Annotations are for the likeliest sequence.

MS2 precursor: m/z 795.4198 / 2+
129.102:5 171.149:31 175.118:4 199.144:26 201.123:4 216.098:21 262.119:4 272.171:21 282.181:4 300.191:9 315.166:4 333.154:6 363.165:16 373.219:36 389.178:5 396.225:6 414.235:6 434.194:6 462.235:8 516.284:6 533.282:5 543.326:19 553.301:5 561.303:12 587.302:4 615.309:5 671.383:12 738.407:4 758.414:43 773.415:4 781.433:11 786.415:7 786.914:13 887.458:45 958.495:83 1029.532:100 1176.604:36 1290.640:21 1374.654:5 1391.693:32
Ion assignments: 175.118 [y1+ +R], 272.171 [y2+ +P], 373.219 [y3+ +T], 543.326 [y5+ +GI], 671.383 [y6+ +Q], 758.414 [y7+ +S], 887.458 [y8+ +E], 958.495 [y9+ +A], 1029.532 [y10+ +A], 1176.604 [y11+ +F], 1290.640 [y12+ +N], 1391.693 [y13+ +T], 199.144 [b2+ +VV], 300.191 [b3+ +T], 414.235 [b4+ +N], 561.303 [b5+ +F], 1374.654 [y13-NH3+], 282.181 [b3-H2O+], 396.225 [b4-H2O+], 615.309 [b6-NH3+], 171.149 [a2+], 786.415 [parent-H2O++], 201.123 [VT internal], 216.098 [TN internal], 262.119 [NF internal], 315.166 [VTN internal], 333.154 [NFA internal], 363.165 [TNF internal], 462.235 [VTNF internal], 786.914 [parent-H2O++ M+1]
Potential peptides:
1. VVTNFAAESQGITPR (prob. 99%)
Molecular formula: C69H112N20O23
Calculated mass: 1588.8209 Da
Source protein: ATPase associated with various cellular activities AAA_3 (Amuc_2119, B2UPQ0)
Organism: Akkermansia muciniphila
Measured neutral mass: 1588.825 Da
Stretches of unproven order: G11-I12

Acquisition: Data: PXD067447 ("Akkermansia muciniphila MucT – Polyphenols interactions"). The specimen is from Akkermansia muciniphila ATCC BAA-835. The proteins were cleaved with trypsin. Tandem mass spectra were obtained on Orbitrap Exploris 480 by means of HCD fragmentation.